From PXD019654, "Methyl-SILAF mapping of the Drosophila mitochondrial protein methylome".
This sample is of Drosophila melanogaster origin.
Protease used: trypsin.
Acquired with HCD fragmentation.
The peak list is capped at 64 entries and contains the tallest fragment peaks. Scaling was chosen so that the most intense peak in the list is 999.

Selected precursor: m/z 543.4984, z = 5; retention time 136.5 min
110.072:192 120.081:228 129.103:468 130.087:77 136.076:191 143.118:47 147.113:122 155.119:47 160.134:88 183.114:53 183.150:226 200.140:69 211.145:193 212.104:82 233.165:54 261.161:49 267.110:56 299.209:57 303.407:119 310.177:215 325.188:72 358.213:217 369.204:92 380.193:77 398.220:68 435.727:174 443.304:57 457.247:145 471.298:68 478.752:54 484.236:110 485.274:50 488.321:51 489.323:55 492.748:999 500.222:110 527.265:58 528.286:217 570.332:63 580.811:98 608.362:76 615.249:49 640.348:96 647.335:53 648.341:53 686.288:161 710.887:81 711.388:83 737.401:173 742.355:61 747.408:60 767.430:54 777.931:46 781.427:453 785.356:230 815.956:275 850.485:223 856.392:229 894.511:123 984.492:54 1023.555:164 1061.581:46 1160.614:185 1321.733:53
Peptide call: KAVADGRGDNVPIFLHEIPNLFYK (prob. 0.99)
PTMs: none
Molecular formula: C126H193N33O34
Calculated mass: 2712.4388 Da
Precursor error: +6.2 ppm
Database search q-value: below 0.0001
From protein: GM14349p (anon-WO0153538.36, Q9VAC1)
Location: 127-150
Observed mass: 2712.456 Da
Ions assigned:
110.072 192 imm H
120.081 228 imm F
129.103 468 y1-H2O
130.087 77 y1-NH3
136.076 191 imm Y
143.118 47 none
147.113 122 y1
155.119 47 none
160.134 88 none
183.114 53 b2-NH3
183.150 226 internal-PI-CO
200.140 69 b2
211.145 193 internal-PI
212.104 82 internal-PN
233.165 54 internal-IF-CO
261.161 49 internal-IF
267.110 56 internal-HE
299.209 57 b3
303.407 119 none
310.177 215 y2
325.188 72 internal-IPN
358.213 217 internal-PIF
369.204 92 b8-H2O^2
380.193 77 internal-LHE
398.220 68 internal-FLH
435.727 174 b9^2
443.304 57 none
457.247 145 y3
471.298 68 internal-PIFL
478.752 54 none
484.236 110 b10-NH3^2
485.274 50 b5
488.321 51 none
489.323 55 none
492.748 999 b10^2
500.222 110 none
527.265 58 internal-FLHE
528.286 217 none
570.332 63 y4
580.811 98 y9^2
608.362 76 internal-PIFLH
615.249 49 none
640.348 96 none
647.335 53 none
648.341 53 none
686.288 161 none
710.887 81 y11^2
711.388 83 y11^2+i
737.401 173 b8-H2O
742.355 61 none
747.408 60 none
767.430 54 y12^2
777.931 46 none
781.427 453 y6
785.356 230 none
815.956 275 y13^2
850.485 223 none
856.392 229 none
894.511 123 y7
984.492 54 b10
1023.555 164 y8
1061.581 46 none
1160.614 185 y9
1321.733 53 none